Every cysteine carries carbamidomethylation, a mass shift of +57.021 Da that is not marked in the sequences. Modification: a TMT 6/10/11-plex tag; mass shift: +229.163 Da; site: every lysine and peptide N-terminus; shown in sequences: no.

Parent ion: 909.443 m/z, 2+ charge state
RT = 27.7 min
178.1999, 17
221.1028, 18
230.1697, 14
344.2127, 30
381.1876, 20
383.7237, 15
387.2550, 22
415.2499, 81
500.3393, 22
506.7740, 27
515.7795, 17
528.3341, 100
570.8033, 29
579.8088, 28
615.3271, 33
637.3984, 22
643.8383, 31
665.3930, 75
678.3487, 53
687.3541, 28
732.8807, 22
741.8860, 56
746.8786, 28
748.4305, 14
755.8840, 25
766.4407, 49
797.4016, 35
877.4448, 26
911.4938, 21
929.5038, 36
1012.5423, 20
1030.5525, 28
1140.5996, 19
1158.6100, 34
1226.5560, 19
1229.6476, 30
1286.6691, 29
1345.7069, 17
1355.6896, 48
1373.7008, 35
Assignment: NAIHTYTQAGSHM[+15.9949]AA, probability 0.99
Monoisotopic mass: 1816.8729 Da; Explained intensity: 87%; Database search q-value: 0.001; Protein's organism: Mus musculus; Order taken from the database: M13-A15
Interpreted peaks: b1 at 344.2127, b2 at 415.2499, b3 at 528.3341, b4 at 665.3930, b5 at 766.4407, b6 at 929.5038, b7 at 1030.5525, b7^2 at 515.7795, b8 at 1158.6100, b8^2 at 579.8088, b9 at 1229.6476, b9^2 at 615.3271, b10 at 1286.6691, b10^2 at 643.8383, b11 at 1373.7008, b11^2 at 687.3541, b12^2 at 755.8840, y4-64 at 381.1876, y12-64 at 1226.5560, b5-18 at 748.4305, b6-18 at 911.4938, b7-18 at 1012.5423, b7-18^2 at 506.7740, b8-18 at 1140.5996, b8-18^2 at 570.8033, b11-18 at 1355.6896, b11-18^2 at 678.3487, b12-18^2 at 746.8786, a2 at 387.2550, a3 at 500.3393, a4 at 637.3984, a11 at 1345.7069, p-64^2 at 877.4448, cleaved tag at 230.1697

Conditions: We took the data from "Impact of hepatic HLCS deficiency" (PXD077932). The sample material stems from Mus musculus. Conditions of this sample: run type: fraction series; material: liver; genotype: Hlcs floxed; time: 24 h fasted; tmt mix: eGFP-injected control and iCre-injected Hlcs liver knockout; fraction: 15. The digest was prepared with trypsin. Fragmentation by HCD; spectra measured on Orbitrap Fusion Lumos.